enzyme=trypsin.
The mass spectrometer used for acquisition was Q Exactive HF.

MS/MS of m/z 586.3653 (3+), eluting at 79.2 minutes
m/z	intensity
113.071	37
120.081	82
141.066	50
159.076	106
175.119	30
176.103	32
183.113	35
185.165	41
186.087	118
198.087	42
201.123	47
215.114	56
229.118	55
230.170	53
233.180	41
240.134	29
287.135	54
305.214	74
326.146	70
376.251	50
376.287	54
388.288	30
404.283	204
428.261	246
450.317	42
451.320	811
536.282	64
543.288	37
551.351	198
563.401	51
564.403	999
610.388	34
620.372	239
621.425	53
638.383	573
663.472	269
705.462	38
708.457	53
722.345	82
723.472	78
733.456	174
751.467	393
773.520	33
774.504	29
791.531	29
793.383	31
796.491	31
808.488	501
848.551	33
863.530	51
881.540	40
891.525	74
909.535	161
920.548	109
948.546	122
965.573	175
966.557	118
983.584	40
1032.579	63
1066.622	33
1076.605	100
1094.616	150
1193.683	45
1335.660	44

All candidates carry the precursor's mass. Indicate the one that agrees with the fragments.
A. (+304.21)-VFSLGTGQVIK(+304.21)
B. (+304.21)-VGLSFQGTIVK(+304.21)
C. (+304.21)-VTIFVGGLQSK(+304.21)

Answer: A ((+304.21)-VFSLGTGQVIK(+304.21)). The counts of b and y ions that match are 14 for A, 5 for B and 2 for C.

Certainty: high
Marked peaks:
| m/z | ion |
|---|---|
| 120.081 | immonium F |
| 141.066 | int(GT-H2O) |
| 159.076 | int(GT) |
| 183.113 | int(SL-H2O) |
| 186.087 | int(GQ) |
| 201.123 | int(SL) |
| 287.135 | int(TGQ) |
| 305.214 | intact tag |
| 376.287 | a1+ |
| 404.283 | b1+ |
| 451.320 | y1+ |
| 551.351 | b2+ |
| 564.403 | y2+ |
| 610.388 | a3+ |
| 620.372 | b3-H2O+ |
| 638.383 | b3+ |
| 663.472 | y3+ |
| 723.472 | a4+ |
| 733.456 | b4-H2O+ |
| 751.467 | b4+ |
| 773.520 | y4-H2O+ |
| 774.504 | y4-NH3+ |
| 791.531 | y4+ |
| 808.488 | b5+ |
| 848.551 | y5+ |
| 881.540 | a6+ |
| 891.525 | b6-H2O+ |
| 909.535 | b6+ |
| 948.546 | b7-H2O+ |
| 966.557 | b7+ |
| 1066.622 | a8+ |
| 1076.605 | b8-H2O+ |
| 1094.616 | b8+ |
| 1193.683 | b9+ |